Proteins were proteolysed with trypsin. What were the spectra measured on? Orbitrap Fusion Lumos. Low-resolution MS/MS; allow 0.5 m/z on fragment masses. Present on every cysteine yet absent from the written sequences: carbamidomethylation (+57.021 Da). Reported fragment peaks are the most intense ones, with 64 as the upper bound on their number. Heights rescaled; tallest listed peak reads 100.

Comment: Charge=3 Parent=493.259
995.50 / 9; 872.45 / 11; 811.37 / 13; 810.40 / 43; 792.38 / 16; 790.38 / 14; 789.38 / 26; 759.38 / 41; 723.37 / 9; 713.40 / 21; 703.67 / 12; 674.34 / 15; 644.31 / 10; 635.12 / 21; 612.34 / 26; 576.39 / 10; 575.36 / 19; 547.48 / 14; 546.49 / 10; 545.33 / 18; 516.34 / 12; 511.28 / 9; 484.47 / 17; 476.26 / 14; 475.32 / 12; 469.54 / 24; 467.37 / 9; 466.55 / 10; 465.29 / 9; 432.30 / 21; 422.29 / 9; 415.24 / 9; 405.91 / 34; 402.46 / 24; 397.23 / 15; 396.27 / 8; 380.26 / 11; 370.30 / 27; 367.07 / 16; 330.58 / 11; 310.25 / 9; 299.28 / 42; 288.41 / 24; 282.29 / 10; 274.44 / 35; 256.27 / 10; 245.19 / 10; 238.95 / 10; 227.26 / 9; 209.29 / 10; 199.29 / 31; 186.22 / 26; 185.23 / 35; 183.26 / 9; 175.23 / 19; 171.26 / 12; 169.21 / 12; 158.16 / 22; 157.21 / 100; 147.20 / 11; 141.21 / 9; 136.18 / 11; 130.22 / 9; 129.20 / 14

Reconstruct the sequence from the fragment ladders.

Precursor m/z 493.259 at 3+ works out to 1476.755 Da neutral mass.

Here is the y series, read from the C-terminus and starting from water plus a proton (19.018):
y1 147.20: +128.18 = K/Q
y2 310.25: +163.05 = Y
y3 397.23: +86.98 = S
y4 511.28: +114.05 = N
y5 612.34: +101.06 = T
y6 713.40: +101.06 = T
y7 810.40: +97.00 = P
y9 995.50: +185.10 = possibly A + N, or G + K/Q (order not shown)
Remainder from the last y ion to MH+: 482.26 = a gap, left open

Here is the b series, read from the N-terminus and starting from a proton (1.007):
b2 185.23: +184.22 = possibly A + L/I, or P + S (order not shown)
b3 299.28: +114.05 = N
b4 370.30: +71.02 = A

Joining the ladders at b 370.30 and y 995.50: 112.97 = L/I

Result: <184.22>NAL<185.10>PTTNSY(K/Q), incomplete where a mass is shown. Any L could be I.

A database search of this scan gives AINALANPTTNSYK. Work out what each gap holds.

AI accounts for the 184.22 gap (calc. 184.121).
AN accounts for the 185.10 gap (calc. 185.080).
The whole peptide comes to 1476.757 Da, against 1476.755 measured.

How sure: almost certain
Marked peaks:
- 129.20: y1-H2O
- 136.18: immonium Y
- 147.20: y1
- 157.21: a2
- 185.23: b2
- 199.29: y3²⁺
- 299.28: b3
- 310.25: y2
- 370.30: b4
- 380.26: y3-NH3
- 397.23: y3
- 405.91: y7²⁺
- 475.32: b10-H2O²⁺
- 484.47: b10²⁺
- 511.28: y4
- 612.34: y5
- 713.40: y6
- 810.40: y7
- 811.37: y7 isotope
- 995.50: y9